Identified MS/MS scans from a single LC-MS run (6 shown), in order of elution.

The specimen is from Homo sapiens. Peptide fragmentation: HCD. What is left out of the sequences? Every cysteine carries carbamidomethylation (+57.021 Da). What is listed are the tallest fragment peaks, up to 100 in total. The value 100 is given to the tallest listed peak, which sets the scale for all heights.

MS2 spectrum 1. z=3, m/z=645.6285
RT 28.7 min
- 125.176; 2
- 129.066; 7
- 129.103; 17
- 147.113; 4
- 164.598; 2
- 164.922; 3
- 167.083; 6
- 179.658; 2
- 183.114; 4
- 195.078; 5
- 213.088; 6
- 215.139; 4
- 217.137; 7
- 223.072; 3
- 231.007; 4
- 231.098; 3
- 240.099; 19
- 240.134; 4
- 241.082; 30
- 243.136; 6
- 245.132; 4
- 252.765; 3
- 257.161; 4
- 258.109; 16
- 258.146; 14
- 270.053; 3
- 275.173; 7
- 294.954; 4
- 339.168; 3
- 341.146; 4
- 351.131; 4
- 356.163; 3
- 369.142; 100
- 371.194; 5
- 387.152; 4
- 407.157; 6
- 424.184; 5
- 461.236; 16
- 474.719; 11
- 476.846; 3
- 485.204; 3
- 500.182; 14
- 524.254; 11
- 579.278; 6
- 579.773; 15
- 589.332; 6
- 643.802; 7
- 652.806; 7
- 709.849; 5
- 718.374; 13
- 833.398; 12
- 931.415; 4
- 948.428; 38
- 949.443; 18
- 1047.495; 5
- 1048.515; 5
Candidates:
#1 EEQMIEQVN[Deamidated]DEKGEQK (very strong)
Monoisotopic mass: 1933.8575 Da
Annotated peaks:
147.11 → y1+
275.17 → y2+
461.24 → y4+
589.33 → y5+
718.37 → y6+
833.40 → y7+
948.43 → y8+
474.72 → y8++
1047.50 → y9+
524.25 → y9++
652.81 → y11++
387.15 → b3+
129.10 → y1-H2O+
257.16 → y2-H2O+
258.15 → y2-NH3+
931.42 → y8-NH3+
579.28 → y10-H2O++
579.77 → y10-NH3++
643.80 → y11-H2O++
241.08 → b2-H2O+
369.14 → b3-H2O+
500.18 → b4-H2O+
231.10 → a2+
215.14 → IE-CO internal
217.14 → MI-CO internal
240.10 → EQ-H2O internal
243.14 → IE internal
245.13 → MI internal
258.11 → EQ internal
371.19 → IEQ internal

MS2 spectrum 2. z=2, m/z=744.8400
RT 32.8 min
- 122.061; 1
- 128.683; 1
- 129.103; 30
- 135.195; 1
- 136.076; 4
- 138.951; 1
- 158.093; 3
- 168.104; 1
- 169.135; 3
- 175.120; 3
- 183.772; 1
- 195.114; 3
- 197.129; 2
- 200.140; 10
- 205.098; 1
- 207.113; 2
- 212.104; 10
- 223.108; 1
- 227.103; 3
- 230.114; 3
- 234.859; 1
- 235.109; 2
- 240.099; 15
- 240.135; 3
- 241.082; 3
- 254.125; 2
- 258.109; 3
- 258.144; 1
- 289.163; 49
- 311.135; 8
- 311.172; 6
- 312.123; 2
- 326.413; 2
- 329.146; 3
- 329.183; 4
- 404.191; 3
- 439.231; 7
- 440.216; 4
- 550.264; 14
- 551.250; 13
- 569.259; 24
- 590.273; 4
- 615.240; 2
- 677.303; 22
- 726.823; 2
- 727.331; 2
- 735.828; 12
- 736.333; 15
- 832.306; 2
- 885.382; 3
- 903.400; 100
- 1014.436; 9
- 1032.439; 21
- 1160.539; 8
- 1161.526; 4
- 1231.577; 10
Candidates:
#1 QEAKEPESWDGGR (very strong)
Monoisotopic mass: 1487.6641 Da
Annotated peaks:
175.12 → y1+
289.16 → y3+
404.19 → y4+
590.27 → y5+
677.30 → y6+
903.40 → y8+
1032.44 → y9+
1160.54 → y10+
1231.58 → y11+
258.11 → b2+
329.15 → b3+
158.09 → y1-NH3+
885.38 → y8-H2O+
1014.44 → y9-H2O+
240.10 → b2-H2O+
241.08 → b2-NH3+
311.14 → b3-H2O+
312.12 → b3-NH3+
439.23 → b4-H2O+
440.22 → b4-NH3+
569.26 → b5-NH3+
230.11 → a2+
736.33 → precursor-NH3++
200.14 → AK internal
227.10 → EP internal
311.17 → EAK-H2O internal
329.18 → EAK internal
615.24 → PESWD internal

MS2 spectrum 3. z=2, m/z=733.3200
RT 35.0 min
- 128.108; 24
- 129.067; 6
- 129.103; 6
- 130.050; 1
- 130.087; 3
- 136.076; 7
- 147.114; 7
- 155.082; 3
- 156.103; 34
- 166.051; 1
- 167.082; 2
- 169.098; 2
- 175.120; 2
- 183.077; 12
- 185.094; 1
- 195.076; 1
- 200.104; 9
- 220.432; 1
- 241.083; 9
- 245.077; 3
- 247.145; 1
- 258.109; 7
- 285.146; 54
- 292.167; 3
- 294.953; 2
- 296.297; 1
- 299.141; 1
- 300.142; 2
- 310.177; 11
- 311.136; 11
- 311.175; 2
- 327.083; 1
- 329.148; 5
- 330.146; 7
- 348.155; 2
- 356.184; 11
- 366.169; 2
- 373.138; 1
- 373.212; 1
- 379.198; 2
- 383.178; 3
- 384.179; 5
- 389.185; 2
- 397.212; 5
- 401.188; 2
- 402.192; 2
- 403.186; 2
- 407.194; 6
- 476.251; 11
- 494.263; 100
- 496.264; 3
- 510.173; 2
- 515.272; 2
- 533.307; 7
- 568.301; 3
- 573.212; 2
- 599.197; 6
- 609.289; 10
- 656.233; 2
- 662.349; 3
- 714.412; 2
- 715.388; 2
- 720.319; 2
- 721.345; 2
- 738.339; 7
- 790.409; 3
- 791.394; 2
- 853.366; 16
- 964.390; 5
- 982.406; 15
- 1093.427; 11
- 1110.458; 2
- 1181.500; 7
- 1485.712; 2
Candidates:
#1 [Acetyl]-LEAQEDEDPSYK (very strong)
Monoisotopic mass: 1464.6256 Da
Annotated peaks:
147.11 → y1+
310.18 → y2+
397.21 → y3+
494.26 → y4+
609.29 → y5+
738.34 → y6+
853.37 → y7+
982.41 → y8+
1110.46 → y9+
1181.50 → y10+
156.10 → b1+
285.15 → b2+
356.18 → b3+
129.10 → y1-H2O+
130.09 → y1-NH3+
292.17 → y2-H2O+
379.20 → y3-H2O+
476.25 → y4-H2O+
720.32 → y6-H2O+
964.39 → y8-H2O+
128.11 → a1+
167.08 → PS-H2O internal
185.09 → PS internal
200.10 → AQ internal
245.08 → ED internal
258.11 → QE internal
311.14 → EAQ-H2O internal
329.15 → EAQ internal
330.15 → PSY-H2O internal
348.16 → PSY internal
373.14 → QED internal
136.08 → imm(Y)

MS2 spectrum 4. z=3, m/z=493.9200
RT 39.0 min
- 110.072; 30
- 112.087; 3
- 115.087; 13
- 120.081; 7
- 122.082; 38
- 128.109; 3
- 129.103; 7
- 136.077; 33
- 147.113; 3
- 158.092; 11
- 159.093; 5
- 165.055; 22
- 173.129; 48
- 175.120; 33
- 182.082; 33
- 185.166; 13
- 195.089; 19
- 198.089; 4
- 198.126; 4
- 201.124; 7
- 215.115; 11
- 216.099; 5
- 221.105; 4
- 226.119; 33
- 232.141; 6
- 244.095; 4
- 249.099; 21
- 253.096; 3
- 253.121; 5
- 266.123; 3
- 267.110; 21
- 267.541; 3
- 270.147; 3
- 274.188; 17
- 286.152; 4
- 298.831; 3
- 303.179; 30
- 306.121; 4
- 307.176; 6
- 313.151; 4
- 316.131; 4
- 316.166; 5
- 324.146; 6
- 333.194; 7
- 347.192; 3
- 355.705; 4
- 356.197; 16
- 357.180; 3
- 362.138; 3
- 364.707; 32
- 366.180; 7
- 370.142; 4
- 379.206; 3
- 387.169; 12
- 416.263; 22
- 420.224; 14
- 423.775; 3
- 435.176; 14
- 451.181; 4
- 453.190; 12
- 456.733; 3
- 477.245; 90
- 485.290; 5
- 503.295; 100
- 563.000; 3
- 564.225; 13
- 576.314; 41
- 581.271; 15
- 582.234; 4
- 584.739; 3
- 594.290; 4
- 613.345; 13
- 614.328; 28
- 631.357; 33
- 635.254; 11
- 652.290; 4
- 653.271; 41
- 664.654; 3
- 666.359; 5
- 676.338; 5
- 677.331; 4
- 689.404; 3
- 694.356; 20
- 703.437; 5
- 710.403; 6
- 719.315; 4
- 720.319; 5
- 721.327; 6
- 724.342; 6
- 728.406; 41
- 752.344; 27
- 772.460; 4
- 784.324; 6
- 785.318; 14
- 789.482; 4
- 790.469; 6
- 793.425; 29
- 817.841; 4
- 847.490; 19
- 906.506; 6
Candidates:
#1 EHWEAVPQSLAGR (very strong)
Monoisotopic mass: 1478.7266 Da
Annotated peaks:
175.12 → y1+
232.14 → y2+
303.18 → y3+
416.26 → y4+
503.30 → y5+
631.36 → y6+
728.41 → y7+
364.71 → y7++
267.11 → b2+
453.19 → b3+
582.23 → b4+
653.27 → b5+
752.34 → b6+
158.09 → y1-NH3+
215.12 → y2-NH3+
286.15 → y3-NH3+
485.29 → y5-H2O+
613.35 → y6-H2O+
614.33 → y6-NH3+
307.18 → y6-H2O++
710.40 → y7-H2O+
355.71 → y7-H2O++
356.20 → y7-NH3++
249.10 → b2-H2O+
435.18 → b3-H2O+
564.23 → b4-H2O+
635.25 → b5-H2O+
724.34 → a6+
173.13 → SL-CO internal
198.09 → QS-H2O internal
198.13 → PQ-CO internal
201.12 → SL internal
216.10 → QS internal
226.12 → PQ internal
313.15 → PQS internal
316.13 → WE internal
324.15 → HW internal
387.17 → WEA internal
110.07 → imm(H)
112.09 → imm(R-NH3)
159.09 → imm(W)

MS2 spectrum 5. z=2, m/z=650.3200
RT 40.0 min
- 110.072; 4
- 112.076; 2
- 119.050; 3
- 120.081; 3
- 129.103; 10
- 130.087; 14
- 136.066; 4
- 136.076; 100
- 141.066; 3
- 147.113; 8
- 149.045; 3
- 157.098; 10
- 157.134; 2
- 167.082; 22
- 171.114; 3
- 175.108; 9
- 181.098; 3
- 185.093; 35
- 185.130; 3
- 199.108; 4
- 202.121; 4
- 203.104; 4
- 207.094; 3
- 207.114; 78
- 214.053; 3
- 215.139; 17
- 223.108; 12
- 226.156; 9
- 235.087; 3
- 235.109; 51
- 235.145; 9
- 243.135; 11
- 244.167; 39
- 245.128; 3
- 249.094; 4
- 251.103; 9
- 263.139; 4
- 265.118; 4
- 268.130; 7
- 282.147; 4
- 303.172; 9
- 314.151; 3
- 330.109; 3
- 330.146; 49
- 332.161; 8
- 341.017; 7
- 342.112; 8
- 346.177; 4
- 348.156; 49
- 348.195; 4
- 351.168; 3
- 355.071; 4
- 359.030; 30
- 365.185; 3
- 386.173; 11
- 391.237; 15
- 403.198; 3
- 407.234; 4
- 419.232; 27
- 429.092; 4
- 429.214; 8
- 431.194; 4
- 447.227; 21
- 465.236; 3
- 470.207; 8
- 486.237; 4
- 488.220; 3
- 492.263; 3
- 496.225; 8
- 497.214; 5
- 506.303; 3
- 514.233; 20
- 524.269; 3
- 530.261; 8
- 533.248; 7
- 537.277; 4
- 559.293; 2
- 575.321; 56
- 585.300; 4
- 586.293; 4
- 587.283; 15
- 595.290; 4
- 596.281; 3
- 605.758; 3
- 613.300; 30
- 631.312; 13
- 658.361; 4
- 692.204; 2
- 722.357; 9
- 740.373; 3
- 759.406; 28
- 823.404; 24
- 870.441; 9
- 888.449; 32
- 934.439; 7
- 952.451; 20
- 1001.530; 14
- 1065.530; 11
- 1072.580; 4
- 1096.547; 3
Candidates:
#1 YAIETM[Oxidation]PSFPK (very strong)
Monoisotopic mass: 1298.6217 Da
Annotated peaks:
147.11 → y1+
244.17 → y2+
391.24 → y3+
575.32 → y5+
722.36 → y6+
823.40 → y7+
952.45 → y8+
1065.53 → y9+
235.11 → b2+
348.20 → b3+
129.10 → y1-H2O+
130.09 → y1-NH3+
226.16 → y2-H2O+
658.36 → y6-CH4SO+
759.41 → y7-CH4SO+
403.20 → y7-H2O++
888.45 → y8-CH4SO+
934.44 → y8-H2O+
1001.53 → y9-CH4SO+
524.27 → y9-H2O++
207.11 → a2+
314.15 → PSF-H2O internal
332.16 → PSF internal
429.21 → PSFP internal
120.08 → imm(F)
136.08 → imm(Y)

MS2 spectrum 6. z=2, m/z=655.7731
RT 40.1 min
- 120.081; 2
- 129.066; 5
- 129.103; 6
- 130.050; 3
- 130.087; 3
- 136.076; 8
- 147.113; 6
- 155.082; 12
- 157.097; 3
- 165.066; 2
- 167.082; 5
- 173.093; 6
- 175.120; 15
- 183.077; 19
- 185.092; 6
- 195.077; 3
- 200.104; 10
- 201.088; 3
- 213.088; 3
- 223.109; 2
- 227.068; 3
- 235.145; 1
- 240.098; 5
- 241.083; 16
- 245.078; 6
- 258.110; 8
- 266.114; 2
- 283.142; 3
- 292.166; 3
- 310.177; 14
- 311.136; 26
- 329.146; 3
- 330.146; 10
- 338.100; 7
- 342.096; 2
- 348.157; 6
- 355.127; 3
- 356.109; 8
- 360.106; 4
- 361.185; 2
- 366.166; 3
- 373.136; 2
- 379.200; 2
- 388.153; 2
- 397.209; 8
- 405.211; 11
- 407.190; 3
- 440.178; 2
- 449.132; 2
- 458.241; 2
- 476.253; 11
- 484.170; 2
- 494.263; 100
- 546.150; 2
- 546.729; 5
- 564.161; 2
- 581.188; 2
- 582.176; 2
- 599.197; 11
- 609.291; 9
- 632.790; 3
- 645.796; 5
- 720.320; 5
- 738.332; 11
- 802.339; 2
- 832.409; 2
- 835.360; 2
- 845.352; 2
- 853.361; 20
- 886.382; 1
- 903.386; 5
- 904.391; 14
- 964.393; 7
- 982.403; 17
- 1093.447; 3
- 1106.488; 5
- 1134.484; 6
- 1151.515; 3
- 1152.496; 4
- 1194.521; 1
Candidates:
#1 EAQEDEDPSYK (very strong)
Monoisotopic mass: 1309.5310 Da
Annotated peaks:
147.11 → y1+
310.18 → y2+
397.21 → y3+
494.26 → y4+
609.29 → y5+
738.33 → y6+
853.36 → y7+
982.40 → y8+
201.09 → b2+
329.15 → b3+
129.10 → y1-H2O+
130.09 → y1-NH3+
292.17 → y2-H2O+
379.20 → y3-H2O+
476.25 → y4-H2O+
720.32 → y6-H2O+
964.39 → y8-H2O+
546.73 → y9-H2O++
183.08 → b2-H2O+
311.14 → b3-H2O+
440.18 → b4-H2O+
173.09 → a2+
157.10 → PS-CO internal
167.08 → PS-H2O internal
185.09 → PS internal
200.10 → AQ internal
213.09 → DP internal
227.07 → ED-H2O internal
240.10 → QE-H2O internal
245.08 → ED internal
258.11 → QE internal
330.15 → PSY-H2O internal
342.10 → DED-H2O internal
348.16 → PSY internal
355.13 → QED-H2O internal
360.11 → DED internal
373.14 → QED internal
136.08 → imm(Y)